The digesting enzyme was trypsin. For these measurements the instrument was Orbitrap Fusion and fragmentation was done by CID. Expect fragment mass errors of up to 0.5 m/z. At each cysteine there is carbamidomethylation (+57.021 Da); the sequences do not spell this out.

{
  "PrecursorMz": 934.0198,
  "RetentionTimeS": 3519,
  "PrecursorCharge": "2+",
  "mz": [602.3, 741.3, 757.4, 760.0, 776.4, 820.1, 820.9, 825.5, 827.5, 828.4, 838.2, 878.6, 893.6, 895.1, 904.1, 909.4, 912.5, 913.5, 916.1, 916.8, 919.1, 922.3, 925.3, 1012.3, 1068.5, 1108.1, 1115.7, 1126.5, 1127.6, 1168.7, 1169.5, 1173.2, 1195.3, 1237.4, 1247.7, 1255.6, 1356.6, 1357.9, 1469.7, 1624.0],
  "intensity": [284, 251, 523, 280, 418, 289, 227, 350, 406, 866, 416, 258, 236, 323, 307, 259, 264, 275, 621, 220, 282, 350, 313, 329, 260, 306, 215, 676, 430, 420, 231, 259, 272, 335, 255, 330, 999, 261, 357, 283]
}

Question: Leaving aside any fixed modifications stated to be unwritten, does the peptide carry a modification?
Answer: No modifications to list.

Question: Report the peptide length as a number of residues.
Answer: A total of 18 residues.

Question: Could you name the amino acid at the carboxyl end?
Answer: Lysine, i.e. K.

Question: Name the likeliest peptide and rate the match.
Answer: IVGQLTENALAHFAGTPK (confidence 99%)

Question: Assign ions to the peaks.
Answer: 757.4 y7, 828.4 y8, 1126.5 y11, 1255.6 y12, 1356.6 y13, 1469.7 y14, 741.3 b7, 1247.7 b12, 1624.0 b16, 602.3 y6-H2O, 909.4 b9-NH3, 925.3 prec-H2O 2+, 1127.6 y11 isotope

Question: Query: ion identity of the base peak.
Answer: The identity of the m/z 1356.6 peak is y13: the last 13 residues (TENALAHFAGTPK), charge 1+.

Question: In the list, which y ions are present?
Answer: y7, y8, y11, y12, y13 and y14.

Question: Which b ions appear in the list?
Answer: b7, b12 and b16.